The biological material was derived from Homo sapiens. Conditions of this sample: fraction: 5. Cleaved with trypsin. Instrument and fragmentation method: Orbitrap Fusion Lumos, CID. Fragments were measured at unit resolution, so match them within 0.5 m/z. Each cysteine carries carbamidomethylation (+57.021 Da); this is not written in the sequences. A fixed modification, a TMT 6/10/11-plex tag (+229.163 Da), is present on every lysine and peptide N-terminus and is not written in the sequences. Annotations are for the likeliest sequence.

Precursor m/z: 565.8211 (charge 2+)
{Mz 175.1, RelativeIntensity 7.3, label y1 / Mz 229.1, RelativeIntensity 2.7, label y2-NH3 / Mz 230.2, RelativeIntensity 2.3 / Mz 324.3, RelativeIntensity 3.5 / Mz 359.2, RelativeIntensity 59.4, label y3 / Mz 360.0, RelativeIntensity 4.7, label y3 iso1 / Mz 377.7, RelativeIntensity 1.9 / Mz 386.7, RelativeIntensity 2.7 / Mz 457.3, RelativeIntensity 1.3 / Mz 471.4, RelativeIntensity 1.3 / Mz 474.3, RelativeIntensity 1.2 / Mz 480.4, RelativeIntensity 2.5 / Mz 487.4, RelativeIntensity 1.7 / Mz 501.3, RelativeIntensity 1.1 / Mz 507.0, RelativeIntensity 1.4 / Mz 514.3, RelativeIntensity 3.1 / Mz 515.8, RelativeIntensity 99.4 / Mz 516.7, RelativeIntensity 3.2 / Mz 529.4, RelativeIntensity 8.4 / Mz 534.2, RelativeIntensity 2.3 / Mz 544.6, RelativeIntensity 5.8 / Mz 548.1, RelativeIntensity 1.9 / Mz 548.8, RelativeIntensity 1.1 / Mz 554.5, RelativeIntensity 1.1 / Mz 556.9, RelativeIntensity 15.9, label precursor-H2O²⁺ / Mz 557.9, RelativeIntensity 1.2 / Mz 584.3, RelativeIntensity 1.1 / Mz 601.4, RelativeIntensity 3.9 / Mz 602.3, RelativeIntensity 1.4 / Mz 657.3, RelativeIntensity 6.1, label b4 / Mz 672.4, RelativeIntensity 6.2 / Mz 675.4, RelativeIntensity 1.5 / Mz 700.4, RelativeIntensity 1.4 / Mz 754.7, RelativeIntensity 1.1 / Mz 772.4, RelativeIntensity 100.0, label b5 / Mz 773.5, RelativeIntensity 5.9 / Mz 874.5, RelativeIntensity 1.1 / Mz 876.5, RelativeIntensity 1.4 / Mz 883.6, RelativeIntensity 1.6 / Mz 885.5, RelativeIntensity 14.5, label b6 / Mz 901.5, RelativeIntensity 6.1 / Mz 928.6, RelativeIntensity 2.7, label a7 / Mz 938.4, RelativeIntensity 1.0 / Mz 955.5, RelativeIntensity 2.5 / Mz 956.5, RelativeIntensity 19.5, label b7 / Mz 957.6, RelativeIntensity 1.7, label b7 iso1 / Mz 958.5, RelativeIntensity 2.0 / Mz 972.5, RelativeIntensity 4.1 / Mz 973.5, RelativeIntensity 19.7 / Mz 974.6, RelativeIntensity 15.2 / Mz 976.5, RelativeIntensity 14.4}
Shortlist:
#1 QADLDLAR [99%]
Mods: only the fixed ones; Elemental formula: C45[13C]4H84N13[15N]O16; Monoisotopic mass: 1129.6294 Da; Mass error: -1.6 ppm; Bonds covered: 4 of 7; Measured neutral mass: 1129.628 Da